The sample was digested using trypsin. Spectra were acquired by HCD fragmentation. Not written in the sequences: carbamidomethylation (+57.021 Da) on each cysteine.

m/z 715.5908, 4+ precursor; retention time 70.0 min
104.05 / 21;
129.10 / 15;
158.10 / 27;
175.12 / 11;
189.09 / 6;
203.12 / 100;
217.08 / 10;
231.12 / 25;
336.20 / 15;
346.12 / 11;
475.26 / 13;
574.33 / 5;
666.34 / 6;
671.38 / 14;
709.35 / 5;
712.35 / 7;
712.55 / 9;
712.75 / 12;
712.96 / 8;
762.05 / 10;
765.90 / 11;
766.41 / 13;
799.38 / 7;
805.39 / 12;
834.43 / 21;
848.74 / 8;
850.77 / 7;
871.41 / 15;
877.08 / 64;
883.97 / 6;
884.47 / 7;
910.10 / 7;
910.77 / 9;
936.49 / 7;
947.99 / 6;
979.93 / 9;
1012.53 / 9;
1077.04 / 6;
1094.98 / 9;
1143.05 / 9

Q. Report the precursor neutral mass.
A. 2858.334 Da. Working: subtract the proton mass 1.00728 from the m/z, then multiply by 4.

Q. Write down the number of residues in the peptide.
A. 26 amino acid residues.

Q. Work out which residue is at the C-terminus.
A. Arginine [R].

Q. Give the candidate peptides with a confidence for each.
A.
1. MVSEEMEEQVHSIRGSSSANPVNSVR [0.99]

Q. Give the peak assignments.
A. 175.12 [y1], 475.26 [y4], 574.33 [y5], 671.38 [y6], 336.20 [y6^2], 765.90 [y15^2], 834.43 [y16^2], 883.97 [y17^2], 947.99 [y18^2], 1077.04 [y20^2], 762.05 [y21^3], 877.08 [y24^3], 910.10 [y25^3], 231.12 [b2], 1094.98 [b20^2], 203.12 [a2], 189.09 [int SE-CO], 217.08 [int SE], 346.12 [int SEE], 104.05 [Imm-M], 766.41 [y15^2 M+1], 884.47 [y17^2 M+1]

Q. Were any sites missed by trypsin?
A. 1 altogether: after R14.

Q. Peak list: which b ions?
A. b2 and b20.

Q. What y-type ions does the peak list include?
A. y1, y4, y5, y6, y15, y16, y17, y18, y20, y21, y24 and y25.

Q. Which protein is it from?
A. Kinesin-like protein KIF2C (KIF2C, Q99661), residues 164 to 189.